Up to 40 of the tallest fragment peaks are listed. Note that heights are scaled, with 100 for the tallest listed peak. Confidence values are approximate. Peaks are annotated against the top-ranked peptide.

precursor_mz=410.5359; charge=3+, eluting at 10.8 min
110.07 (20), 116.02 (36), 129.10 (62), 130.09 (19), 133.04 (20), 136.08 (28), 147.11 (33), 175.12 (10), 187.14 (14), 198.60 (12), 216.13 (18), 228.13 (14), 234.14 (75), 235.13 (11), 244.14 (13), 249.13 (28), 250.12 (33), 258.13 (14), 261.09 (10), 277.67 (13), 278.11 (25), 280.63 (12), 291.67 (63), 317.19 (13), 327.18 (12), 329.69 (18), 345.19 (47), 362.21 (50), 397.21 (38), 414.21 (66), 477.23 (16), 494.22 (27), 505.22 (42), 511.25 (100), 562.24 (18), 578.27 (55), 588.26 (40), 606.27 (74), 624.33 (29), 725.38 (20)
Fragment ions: y1+ = 147.11, y2+ = 234.14, y3+ = 397.21, y4+ = 511.25, y5+ = 624.33, y6+ = 725.38, b2+ = 244.14, b3+ = 345.19, b4+ = 505.22, b5+ = 606.27, y1-H2O+ = 129.10, y1-NH3+ = 130.09, y2-H2O+ = 216.13, y4-NH3+ = 494.22, b3-H2O+ = 327.18, b5-H2O+ = 588.26, a3+ = 317.19, a4+ = 477.23, a5+ = 578.27, int IN = 228.13, int NY-CO = 250.12, int NY = 278.11, imm. C(cam) = 133.04, imm. Y = 136.08
Candidates:
#1 RSTC(cam)TINYSK	99%
Modifications: carbamidomethylation on C4
Chemical formula: C50H84N16O18S
Precursor error: -0.9 ppm
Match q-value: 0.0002
Protein match: Alpha-aminoadipic semialdehyde dehydrogenase (ALDH7A1, P49419)
Protein's organism: Homo sapiens
Precursor neutral mass: 1228.586 Da
Order taken from the database: R1-S2

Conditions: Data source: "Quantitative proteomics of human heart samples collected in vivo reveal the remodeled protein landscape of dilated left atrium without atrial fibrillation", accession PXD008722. The sample is from Homo sapiens. Cleavage enzyme: trypsin. The peptide ions were fragmented by HCD; the mass spectrometer was Q Exactive.